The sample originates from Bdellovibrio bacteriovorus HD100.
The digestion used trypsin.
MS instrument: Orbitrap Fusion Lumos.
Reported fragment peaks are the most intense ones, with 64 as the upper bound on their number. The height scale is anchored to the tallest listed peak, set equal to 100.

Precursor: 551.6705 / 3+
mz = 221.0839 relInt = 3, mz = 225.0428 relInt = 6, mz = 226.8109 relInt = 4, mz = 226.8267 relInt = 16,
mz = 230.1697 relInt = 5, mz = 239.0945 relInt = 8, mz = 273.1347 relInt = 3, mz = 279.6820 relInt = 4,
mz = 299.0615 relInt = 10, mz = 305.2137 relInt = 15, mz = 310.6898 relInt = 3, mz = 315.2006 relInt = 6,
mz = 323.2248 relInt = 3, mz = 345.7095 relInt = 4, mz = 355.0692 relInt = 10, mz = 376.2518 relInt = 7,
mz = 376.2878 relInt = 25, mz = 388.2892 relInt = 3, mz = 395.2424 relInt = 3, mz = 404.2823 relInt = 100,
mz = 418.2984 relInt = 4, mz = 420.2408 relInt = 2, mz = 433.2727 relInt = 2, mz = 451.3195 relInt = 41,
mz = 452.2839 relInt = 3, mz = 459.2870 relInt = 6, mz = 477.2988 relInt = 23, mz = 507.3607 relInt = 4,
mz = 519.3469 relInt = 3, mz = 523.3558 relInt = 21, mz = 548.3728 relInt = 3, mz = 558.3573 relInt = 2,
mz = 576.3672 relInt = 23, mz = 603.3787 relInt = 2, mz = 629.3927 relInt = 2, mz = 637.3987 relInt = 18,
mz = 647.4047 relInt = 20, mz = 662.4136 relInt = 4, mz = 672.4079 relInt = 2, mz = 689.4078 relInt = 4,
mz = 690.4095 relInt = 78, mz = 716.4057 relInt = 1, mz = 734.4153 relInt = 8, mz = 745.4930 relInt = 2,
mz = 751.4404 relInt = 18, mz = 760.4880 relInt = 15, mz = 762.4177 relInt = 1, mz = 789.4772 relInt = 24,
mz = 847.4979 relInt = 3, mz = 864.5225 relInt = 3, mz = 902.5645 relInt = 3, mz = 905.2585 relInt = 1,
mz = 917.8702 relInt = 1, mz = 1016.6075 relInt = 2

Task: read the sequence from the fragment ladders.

From precursor m/z 551.6705 and charge 3+, the neutral mass comes to 1651.990 Da.

y series | from C-terminus | start H2O + H+ (19.018):
y1 451.3195: +432.3017 = K(+304.21)
y2 637.3987: +186.0792 = W
y3 751.4404: +114.0417 = N
y4 864.5225: +113.0821 = L/I
Last y ion to MH+: 788.47 = a gap (residues unknown)

The b series is read from the N-terminus and starts from a proton (1.007):
b1 376.2518: +375.2445 = A with the terminal +304.21
b2 477.2988: +101.0470 = T
b3 576.3672: +99.0684 = V
b4 690.4095: +114.0423 = N
b5 789.4772: +99.0677 = V
b6 902.5645: +113.0873 = L/I
b7 1016.6075: +114.0430 = N
Last b ion to whole peptide (MH+, less water): 618.38 = perhaps K(+304.21) + W (order unknown)

Sequence matched: (+304.21)-ATVNVLNWK(+304.21) (theoretical mass 1651.991 Da). The masses do not tell L from I, so that choice is not read from the ladders.

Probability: 0.99
Assignments: 305.2137 whole tag | 310.6898 y2-NH3++ | 376.2518 b1 | 451.3195 y1 | 459.2870 b2-H2O | 477.2988 b2 | 548.3728 a3 | 558.3573 b3-H2O | 576.3672 b3 | 637.3987 y2 | 662.4136 a4 | 690.4095 b4 | 734.4153 y3-NH3 | 751.4404 y3 | 789.4772 b5 | 847.4979 y4-NH3 | 864.5225 y4 | 902.5645 b6 | 1016.6075 b7